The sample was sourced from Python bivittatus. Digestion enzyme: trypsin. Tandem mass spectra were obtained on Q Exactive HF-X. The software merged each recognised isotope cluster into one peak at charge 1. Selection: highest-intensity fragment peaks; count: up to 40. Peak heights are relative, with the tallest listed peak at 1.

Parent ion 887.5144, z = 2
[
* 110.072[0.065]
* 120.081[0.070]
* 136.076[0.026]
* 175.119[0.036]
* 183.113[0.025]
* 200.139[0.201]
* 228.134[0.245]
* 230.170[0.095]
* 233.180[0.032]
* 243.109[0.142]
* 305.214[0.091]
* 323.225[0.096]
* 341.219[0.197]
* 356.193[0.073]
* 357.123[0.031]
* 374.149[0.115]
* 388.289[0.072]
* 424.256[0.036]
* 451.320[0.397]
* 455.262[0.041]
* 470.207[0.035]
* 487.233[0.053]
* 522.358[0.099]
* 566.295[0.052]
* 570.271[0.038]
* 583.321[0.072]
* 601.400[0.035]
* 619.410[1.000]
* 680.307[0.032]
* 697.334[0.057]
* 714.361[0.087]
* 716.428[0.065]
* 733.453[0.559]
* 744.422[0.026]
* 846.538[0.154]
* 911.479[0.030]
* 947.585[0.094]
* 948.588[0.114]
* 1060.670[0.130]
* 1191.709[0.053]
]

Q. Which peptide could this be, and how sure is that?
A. {"NLINQMLTINPAK(tmtpro)": "near certain, 99%"}

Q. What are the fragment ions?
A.
200.139 → a2
228.134 → b2
243.109 → internal NQ
305.214 → cleaved tag
341.219 → b3
356.193 → internal INQ
374.149 → internal NQM
451.320 → y1
455.262 → b4
487.233 → internal INQM
522.358 → y2
566.295 → b5-NH3
583.321 → b5
601.400 → y3-H2O
619.410 → y3
697.334 → b6-NH3
714.361 → b6
716.428 → y4-NH3
733.453 → y4
846.538 → y5
947.585 → y6
1060.670 → y7
1191.709 → y8